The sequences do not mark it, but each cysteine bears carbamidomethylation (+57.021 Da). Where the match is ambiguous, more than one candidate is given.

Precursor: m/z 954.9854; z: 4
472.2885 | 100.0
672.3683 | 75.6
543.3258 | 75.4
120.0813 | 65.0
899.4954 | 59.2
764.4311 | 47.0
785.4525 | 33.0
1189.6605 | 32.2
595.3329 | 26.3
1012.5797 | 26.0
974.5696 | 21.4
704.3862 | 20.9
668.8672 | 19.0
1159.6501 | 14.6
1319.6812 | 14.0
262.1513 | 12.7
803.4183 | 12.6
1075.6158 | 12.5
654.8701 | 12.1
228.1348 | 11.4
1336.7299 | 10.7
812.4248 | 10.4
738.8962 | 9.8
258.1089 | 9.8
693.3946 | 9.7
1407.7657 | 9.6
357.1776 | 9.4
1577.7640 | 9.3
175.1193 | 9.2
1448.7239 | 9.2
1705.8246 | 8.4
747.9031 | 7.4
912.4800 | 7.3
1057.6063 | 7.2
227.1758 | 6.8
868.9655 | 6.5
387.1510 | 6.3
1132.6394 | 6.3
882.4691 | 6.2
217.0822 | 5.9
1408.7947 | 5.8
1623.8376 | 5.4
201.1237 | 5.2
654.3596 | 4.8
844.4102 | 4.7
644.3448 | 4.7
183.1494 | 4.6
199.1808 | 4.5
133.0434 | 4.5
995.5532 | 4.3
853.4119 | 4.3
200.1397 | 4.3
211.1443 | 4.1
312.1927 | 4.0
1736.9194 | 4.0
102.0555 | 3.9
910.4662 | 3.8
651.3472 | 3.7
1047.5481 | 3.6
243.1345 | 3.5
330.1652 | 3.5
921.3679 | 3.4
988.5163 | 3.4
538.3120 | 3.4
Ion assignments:
mz,ion
175.12,y1+ +R
262.15,y2+ +S
472.29,y4+ +PI
543.33,y5+ +A
672.37,y6+ +E
785.45,y7+ +L
899.50,y8+ +N
1012.58,y9+ +L
1159.65,y10+ +F
1319.68,y11+ +C
1448.72,y12+ +E
1577.76,y13+ +E
1705.82,y14+ +Q
853.41,y14++
227.18,b2+ +LL
693.39,b6+
764.43,b7+ +A
974.57,b9+ +PL
1075.62,b10+ +T
538.31,b10++
1132.64,b11+ +G
1189.66,b12+ +G
595.33,b12++
1336.73,b13+ +F
668.87,b13++
1407.77,b14+ +A
704.39,b14++
747.90,b15++ +S
1623.84,b16+ +E
812.42,b16++
1736.92,b17+ +I
868.97,b17++
912.48,b18++ +S
228.13,y4-NH3++
654.36,y6-H2O+
882.47,y8-NH3+
995.55,y9-NH3+
844.41,y14-H2O++
1057.61,b10-H2O+
738.90,b15-H2O++
803.42,b16-H2O++
199.18,a2+
183.15,internal PL-CO
201.12,internal IS
211.14,internal PL
217.08,internal SE
243.13,internal EI
258.11,internal QE
312.19,internal PLT
330.17,internal SEI
357.18,internal VQE
387.15,internal QEE
102.06,immonium E
120.08,immonium F
133.04,immonium C(cam)
Interpretation: LLISHEAPLTGGFASEISSTVQEECFLNLEAPISR picked at isotope +1 [0.90]
Chemical formula: C168H267N43O56S
Theoretical neutral mass: 3814.9088 Da
Share of listed intensity explained: 95%
Bonds covered: 26 of 34
Observed mass: 3815.912 Da (M+1 peak)
Order not shown by the fragments: I3-E6, P8-L9, S19-V21, P32-I33

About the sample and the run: The sample was sourced from Homo sapiens. Sample conditions: material: kidney tissue; method: LC-MS/MS, Q Exactive HF. Proteins were proteolysed with trypsin. Ion dissociation was performed by HCD.